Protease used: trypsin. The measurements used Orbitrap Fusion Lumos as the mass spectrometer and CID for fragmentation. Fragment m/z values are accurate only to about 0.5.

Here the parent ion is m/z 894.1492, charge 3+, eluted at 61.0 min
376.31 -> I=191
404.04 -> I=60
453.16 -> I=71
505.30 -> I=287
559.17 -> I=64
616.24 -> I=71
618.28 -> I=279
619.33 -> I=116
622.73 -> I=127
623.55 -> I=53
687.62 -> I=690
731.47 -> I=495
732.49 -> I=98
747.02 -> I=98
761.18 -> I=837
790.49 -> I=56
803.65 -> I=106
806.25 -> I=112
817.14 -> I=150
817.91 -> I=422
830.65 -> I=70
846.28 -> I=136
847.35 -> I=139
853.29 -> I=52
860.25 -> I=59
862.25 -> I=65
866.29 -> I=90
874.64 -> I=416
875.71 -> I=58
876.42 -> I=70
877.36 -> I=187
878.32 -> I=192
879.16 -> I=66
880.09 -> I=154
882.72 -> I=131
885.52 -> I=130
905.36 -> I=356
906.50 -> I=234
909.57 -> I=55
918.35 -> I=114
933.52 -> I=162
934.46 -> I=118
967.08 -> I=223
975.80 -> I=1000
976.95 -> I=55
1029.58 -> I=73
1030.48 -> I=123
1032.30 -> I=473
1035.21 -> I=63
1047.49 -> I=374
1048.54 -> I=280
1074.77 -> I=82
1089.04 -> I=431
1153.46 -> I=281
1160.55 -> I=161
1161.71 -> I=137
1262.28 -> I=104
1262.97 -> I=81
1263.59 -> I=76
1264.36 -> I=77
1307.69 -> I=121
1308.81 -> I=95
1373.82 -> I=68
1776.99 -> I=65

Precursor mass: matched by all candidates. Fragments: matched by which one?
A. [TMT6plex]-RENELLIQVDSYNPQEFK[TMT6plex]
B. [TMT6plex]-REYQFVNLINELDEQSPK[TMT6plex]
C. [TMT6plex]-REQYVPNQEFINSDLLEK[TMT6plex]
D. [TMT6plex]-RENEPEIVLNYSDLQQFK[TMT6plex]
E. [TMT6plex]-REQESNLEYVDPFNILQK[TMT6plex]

The answer is C. Matches among the b and y ions: 4 for A, 6 for B, 25 for C, 2 for D and 5 for E.

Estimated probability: 99%
Peak annotations:
* 376.31 = y1
* 404.04 = b4^2+
* 453.16 = b5^2+
* 505.30 = y2
* 618.28 = y3
* 619.33 = y3 M+1
* 622.73 = b8^2+
* 687.62 = b9^2+
* 731.47 = y4
* 732.49 = y4 M+1
* 761.18 = b10^2+
* 806.25 = b4
* 817.91 = b11^2+
* 846.28 = y5
* 874.64 = b12^2+
* 877.36 = a5
* 905.36 = b5
* 906.50 = b5 M+1
* 918.35 = b13^2+
* 933.52 = y6
* 934.46 = y6 M+1
* 975.80 = b14^2+
* 1029.58 = y7-18
* 1030.48 = y7-17
* 1032.30 = b15^2+
* 1047.49 = y7
* 1048.54 = y7 M+1
* 1074.77 = y16-18^2+
* 1089.04 = b16^2+
* 1153.46 = b17^2+
* 1160.55 = y8
* 1161.71 = y8 M+1
* 1307.69 = y9
* 1308.81 = y9 M+1
* 1373.82 = b9